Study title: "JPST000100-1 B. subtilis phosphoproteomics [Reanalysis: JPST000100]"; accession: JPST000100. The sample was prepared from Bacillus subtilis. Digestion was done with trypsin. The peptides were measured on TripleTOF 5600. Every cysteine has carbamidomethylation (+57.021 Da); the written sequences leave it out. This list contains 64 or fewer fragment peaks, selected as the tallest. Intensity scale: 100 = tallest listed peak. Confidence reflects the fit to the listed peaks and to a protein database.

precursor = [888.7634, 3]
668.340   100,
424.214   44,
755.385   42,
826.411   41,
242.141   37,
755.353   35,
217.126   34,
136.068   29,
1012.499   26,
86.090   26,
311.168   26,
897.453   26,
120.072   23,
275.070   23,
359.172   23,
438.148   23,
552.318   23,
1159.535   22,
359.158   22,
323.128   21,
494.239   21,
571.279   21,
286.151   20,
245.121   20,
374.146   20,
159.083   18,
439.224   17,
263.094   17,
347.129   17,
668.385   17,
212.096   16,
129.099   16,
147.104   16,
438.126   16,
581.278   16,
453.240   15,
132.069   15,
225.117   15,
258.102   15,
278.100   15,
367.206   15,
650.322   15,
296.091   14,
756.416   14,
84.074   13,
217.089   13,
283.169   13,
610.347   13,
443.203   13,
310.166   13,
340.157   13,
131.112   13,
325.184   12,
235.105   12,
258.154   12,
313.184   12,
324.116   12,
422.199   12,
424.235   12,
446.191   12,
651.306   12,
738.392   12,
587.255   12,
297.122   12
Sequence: LQAGTVWVNCYNVFDAASPFGGYK
Assignment confidence: fairly confident, 90%
Theoretical neutral mass: 2663.2479 Da
Precursor error: +7.7 ppm
Share of listed intensity explained: 33%
Backbone bonds with an ion: 9 of 23
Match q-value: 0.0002
Protein match: Putative aldehyde dehydrogenase DhaS (dhaS, O34660)
Location: 444-467
Species: Bacillus subtilis
Order taken from the database: L1-A3, G4-W7, V8-V13, F14-D15, G21-K24
Marked peaks:
| m/z | ion |
|---|---|
| 286.151 | y5++ |
| 313.184 | b3 |
| 359.172 | internal PFGG |
| 424.214 | y4 |
| 453.240 | b5-H2O |
| 552.318 | b6-H2O |
| 571.279 | y5 |
| 651.306 | y6-NH3 |
| 668.340 | y6 |
| 738.392 | b7-H2O |
| 755.385 | y7 |
| 756.416 | b7 |
| 826.411 | y8 |
| 897.453 | y9 |
| 1159.535 | y11 |